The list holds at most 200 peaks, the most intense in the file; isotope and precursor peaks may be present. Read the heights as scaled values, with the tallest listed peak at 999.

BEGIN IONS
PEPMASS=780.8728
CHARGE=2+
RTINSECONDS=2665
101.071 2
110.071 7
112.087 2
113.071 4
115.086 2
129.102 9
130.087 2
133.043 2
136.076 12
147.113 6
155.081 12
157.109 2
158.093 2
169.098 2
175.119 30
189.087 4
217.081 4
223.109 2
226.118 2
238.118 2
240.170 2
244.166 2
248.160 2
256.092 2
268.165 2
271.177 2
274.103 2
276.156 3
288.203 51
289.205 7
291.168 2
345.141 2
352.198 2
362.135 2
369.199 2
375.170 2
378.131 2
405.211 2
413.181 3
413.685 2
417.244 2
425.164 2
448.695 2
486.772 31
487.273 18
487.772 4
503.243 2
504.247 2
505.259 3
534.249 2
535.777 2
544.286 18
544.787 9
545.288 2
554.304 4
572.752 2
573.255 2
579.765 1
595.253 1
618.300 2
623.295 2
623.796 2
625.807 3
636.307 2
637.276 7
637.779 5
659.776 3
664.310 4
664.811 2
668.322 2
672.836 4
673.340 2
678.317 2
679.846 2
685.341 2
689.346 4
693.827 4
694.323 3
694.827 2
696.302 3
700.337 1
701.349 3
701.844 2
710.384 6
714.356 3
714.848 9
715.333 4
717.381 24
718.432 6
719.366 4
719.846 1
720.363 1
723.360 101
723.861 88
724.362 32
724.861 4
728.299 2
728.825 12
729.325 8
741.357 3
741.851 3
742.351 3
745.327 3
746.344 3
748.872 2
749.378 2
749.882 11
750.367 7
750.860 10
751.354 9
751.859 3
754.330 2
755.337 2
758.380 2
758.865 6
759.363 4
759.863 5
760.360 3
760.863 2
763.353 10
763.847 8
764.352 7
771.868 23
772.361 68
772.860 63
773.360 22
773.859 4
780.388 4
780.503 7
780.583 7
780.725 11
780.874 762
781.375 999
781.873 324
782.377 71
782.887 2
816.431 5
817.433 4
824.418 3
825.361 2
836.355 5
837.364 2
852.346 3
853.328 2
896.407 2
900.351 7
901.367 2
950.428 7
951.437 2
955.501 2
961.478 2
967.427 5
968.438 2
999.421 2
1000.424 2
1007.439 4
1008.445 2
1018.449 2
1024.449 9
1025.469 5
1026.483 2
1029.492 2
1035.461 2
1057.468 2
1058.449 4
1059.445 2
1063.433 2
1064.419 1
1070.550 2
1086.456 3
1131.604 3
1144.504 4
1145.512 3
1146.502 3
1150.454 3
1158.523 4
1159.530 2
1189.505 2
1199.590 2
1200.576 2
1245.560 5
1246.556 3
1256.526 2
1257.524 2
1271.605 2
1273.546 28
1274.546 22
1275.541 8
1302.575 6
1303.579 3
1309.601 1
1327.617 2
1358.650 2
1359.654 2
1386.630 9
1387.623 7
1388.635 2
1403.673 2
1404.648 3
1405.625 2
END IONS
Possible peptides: {"DTGAEDRVYHELR": "very high"}
Modified residues: none | Chemical formula: C65H101N21O24 | Mass error: -1.1 ppm | Share of listed intensity explained: 86% | Bond coverage: 11 of 12 | Protein match: ATP synthase subunit delta (atpH, A0A4Q5HBQ8) | Position in protein: 20-32 | Taxon: Bacteroides intestinalis | Residues whose order the peaks leave open: V8-Y9
Annotated peaks: y1 = 175.119; y2 = 288.203; y3 = 417.244; y4 = 554.304; y6 = 816.431; y7 2+ = 486.772; y8 2+ = 544.286; y11 2+ = 672.836; y12 2+ = 723.360; b2 = 217.081; b3 = 274.103; b4 = 345.141; b9 = 1007.439; b10 = 1144.504; b10 2+ = 572.752; b11 = 1273.546; b11 2+ = 637.276; b12 = 1386.630; y1-H2O = 157.109; y1-NH3 = 158.093; y2-NH3 = 271.177; y5-NH3 = 700.337; y7-NH3 = 955.501; y8-NH3 = 1070.550; y8-NH3 2+ = 535.777; y9-NH3 = 1199.590; y12-H2O 2+ = 714.356; y12-NH3 2+ = 714.848; b3-H2O = 256.092; b11-NH3 = 1256.526; a2 = 189.087; precursor-H2O 2+ = 771.868; precursor-NH3 2+ = 772.361; precursor 2+ = 780.874; Imm-H = 110.071; Imm-R-NH3 = 112.087; Imm-Y = 136.076; y2 M+1 = 289.205; y7 2+ M+1 = 487.273; y7 2+ M+2 = 487.772; y8 2+ M+1 = 544.787; y8 2+ M+2 = 545.288; b10 2+ M+1 = 573.255; b11 2+ M+1 = 637.779; y11 2+ M+1 = 673.340; y12 2+ M+1 = 723.861; y12 2+ M+2 = 724.362; y12 2+ M+3 = 724.861; precursor-NH3 2+ M+1 = 772.860; precursor-NH3 2+ M+2 = 773.360; precursor-NH3 2+ M+3 = 773.859; precursor 2+ M+1 = 781.375; precursor 2+ M+2 = 781.873; precursor 2+ M+3 = 782.377; y6 M+1 = 817.433; b9 M+1 = 1008.445; b10 M+1 = 1145.512; b11-NH3 M+1 = 1257.524; b11 M+1 = 1274.546; b11 M+2 = 1275.541; b12 M+1 = 1387.623; b12 M+2 = 1388.635

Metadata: Enzyme used for proteolysis: trypsin. MS instrument: Orbitrap Exploris 480 | fragmentation: HCD.